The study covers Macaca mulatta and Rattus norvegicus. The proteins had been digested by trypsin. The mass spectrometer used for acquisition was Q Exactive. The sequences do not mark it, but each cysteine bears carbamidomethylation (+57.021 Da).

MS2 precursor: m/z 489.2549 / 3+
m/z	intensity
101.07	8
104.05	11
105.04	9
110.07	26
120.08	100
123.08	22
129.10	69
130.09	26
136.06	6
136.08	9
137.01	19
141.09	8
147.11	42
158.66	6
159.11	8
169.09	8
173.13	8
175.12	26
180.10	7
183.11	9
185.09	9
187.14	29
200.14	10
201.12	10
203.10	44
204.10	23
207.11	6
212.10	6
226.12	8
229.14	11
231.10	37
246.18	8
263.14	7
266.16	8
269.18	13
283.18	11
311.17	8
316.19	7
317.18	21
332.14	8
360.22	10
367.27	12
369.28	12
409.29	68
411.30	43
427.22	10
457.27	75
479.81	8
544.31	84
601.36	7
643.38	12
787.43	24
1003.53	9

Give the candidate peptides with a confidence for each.
TETISFGSVSPGGVK - 99%

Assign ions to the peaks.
{"F immonium": 120.08, "y1-H2O": 129.10, "y1-NH3": 130.09, "y1": 147.11, "int(IS-CO)": 173.13, "int(IS-H2O)": 183.11, "int(SP)": 185.09, "int(IS)": 201.12, "a2": 203.10, "int(PGG)": 212.10, "y5(2+)": 229.14, "b2": 231.10, "y2": 246.18, "int(PGGV)": 311.17, "b3": 332.14, "y4": 360.22, "b4-H2O": 427.22, "y5": 457.27, "y6": 544.31, "y7": 643.38, "y9": 787.43}

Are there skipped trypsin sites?
No.

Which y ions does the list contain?
y1, y2, y4, y5, y6, y7 and y9.

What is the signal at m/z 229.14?
The ion observed at m/z 229.14 is y5(2+). It represents the last 5 residues (PGGVK), charge 2+.

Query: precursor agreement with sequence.
The mass error is -2.1 ppm, as the calculated m/z is 489.2560.